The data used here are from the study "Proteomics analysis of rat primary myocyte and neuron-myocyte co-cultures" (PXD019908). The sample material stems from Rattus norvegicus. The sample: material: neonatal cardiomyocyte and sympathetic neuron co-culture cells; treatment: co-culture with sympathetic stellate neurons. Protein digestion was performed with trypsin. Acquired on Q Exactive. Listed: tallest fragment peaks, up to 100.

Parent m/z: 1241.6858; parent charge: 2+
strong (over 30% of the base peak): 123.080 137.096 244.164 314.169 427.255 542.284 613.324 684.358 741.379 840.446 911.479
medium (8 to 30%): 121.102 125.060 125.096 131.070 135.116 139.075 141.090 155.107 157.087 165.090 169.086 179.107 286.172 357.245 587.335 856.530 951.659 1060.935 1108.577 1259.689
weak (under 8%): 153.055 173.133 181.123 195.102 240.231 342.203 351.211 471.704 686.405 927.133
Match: [Formyl]-TALLDAAGVASLLTTAEAVVTEIPK
Estimated confidence: 90%
Not ruled out: none close
Theoretical neutral mass: 2481.3578 Da | Mass error: -0.3 ppm | Explained intensity: 60% | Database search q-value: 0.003 | From protein: 60 kDa heat shock protein, mitochondrial (Hspd1, P63039) | Taxon: Rattus norvegicus
What each peak is: 244.16 y2, 286.17 a3, 314.17 b3, 342.20 int. LLD, 357.25 y3, 427.26 b4, 542.28 b5, 587.34 y5, 613.32 b6, 684.36 b7, 686.41 y6, 741.38 b8, 840.45 b9, 856.53 y8, 911.48 b10